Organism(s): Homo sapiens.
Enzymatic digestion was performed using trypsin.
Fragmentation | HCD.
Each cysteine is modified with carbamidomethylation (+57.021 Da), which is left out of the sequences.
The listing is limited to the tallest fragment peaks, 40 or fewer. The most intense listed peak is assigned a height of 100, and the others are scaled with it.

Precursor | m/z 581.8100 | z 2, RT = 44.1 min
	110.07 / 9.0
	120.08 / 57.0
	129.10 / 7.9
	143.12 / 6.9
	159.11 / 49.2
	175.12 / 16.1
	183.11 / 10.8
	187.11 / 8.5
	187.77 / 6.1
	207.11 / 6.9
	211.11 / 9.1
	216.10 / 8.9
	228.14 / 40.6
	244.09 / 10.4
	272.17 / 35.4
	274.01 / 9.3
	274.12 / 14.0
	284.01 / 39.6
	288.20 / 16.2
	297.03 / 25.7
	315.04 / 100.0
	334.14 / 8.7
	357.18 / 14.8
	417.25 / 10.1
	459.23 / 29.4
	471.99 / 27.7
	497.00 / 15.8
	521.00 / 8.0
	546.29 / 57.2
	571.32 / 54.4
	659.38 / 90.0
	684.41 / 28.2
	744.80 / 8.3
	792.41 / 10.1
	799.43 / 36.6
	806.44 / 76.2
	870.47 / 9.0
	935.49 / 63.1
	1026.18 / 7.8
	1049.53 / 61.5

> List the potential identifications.
INQ(+0.98)FIEEIR (prob. 99%)

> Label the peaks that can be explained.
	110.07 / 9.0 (n/a)
	120.08 / 57.0 (F immonium)
	129.10 / 7.9 (n/a)
	143.12 / 6.9 (n/a)
	159.11 / 49.2 (n/a)
	175.12 / 16.1 (y1)
	183.11 / 10.8 (n/a)
	187.11 / 8.5 (n/a)
	187.77 / 6.1 (n/a)
	207.11 / 6.9 (n/a)
	211.11 / 9.1 (b2-NH3)
	216.10 / 8.9 (int NQ(+0.98)-CO)
	228.14 / 40.6 (b2)
	244.09 / 10.4 (int NQ(+0.98))
	272.17 / 35.4 (n/a)
	274.01 / 9.3 (n/a)
	274.12 / 14.0 (n/a)
	284.01 / 39.6 (n/a)
	288.20 / 16.2 (y2)
	297.03 / 25.7 (n/a)
	315.04 / 100.0 (n/a)
	334.14 / 8.7 (n/a)
	357.18 / 14.8 (b3)
	417.25 / 10.1 (y3)
	459.23 / 29.4 (n/a)
	471.99 / 27.7 (n/a)
	497.00 / 15.8 (n/a)
	521.00 / 8.0 (n/a)
	546.29 / 57.2 (y4)
	571.32 / 54.4 (n/a)
	659.38 / 90.0 (y5)
	684.41 / 28.2 (n/a)
	744.80 / 8.3 (n/a)
	792.41 / 10.1 (n/a)
	799.43 / 36.6 (n/a)
	806.44 / 76.2 (y6)
	870.47 / 9.0 (n/a)
	935.49 / 63.1 (y7)
	1026.18 / 7.8 (n/a)
	1049.53 / 61.5 (y8)

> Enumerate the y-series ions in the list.
y1, y2, y3, y4, y5, y6, y7 and y8.

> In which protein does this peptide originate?
Intraflagellar transport protein 74 homolog (IFT74, Q96LB3), residues 333 to 341.

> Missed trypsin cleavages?
No.

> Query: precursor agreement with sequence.
Calc. m/z 581.8088, error +2.1 ppm.